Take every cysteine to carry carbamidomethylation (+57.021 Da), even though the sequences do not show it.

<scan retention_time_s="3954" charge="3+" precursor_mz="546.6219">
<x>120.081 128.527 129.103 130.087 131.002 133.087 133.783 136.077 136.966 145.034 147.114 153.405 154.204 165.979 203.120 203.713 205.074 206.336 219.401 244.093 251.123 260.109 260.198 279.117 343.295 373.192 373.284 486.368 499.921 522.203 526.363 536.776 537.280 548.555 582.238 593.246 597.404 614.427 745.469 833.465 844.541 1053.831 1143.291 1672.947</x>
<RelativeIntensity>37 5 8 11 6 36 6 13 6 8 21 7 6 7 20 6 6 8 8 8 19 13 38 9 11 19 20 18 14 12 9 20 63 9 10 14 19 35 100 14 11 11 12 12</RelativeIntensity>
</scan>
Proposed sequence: FMQDASNVMQLLLK [0.99]
Modifications: none | Elemental formula: C72H120N18O21S2 | Monoisotopic mass: 1636.8317 Da | Precursor mass error: +7.4 ppm | Intensity explained: 55% | Bond coverage: 10 of 13 | Protein's organism: Homo sapiens | Observed mass: 1636.844 Da | Residues whose order the peaks leave open: F1-M2, Q3-D4, S6-N7
Peak identities: 745.469 [y6], 260.198 [y2], 120.081 [Imm-F], 614.427 [y5], 147.114 [y1], 373.284 [y3], 373.192 [int MQL], 251.123 [a2], 597.404 [y5-NH3], 486.368 [y4], 593.246 [b5], 260.109 [int MQ], 522.203 [b4], 130.087 [y1-NH3], 844.541 [y7], 279.117 [b2], 244.093 [int QD], 129.103 [y1-H2O]

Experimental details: The sample comes from Homo sapiens. Cleavage enzyme: trypsin. The fragments were produced by HCD.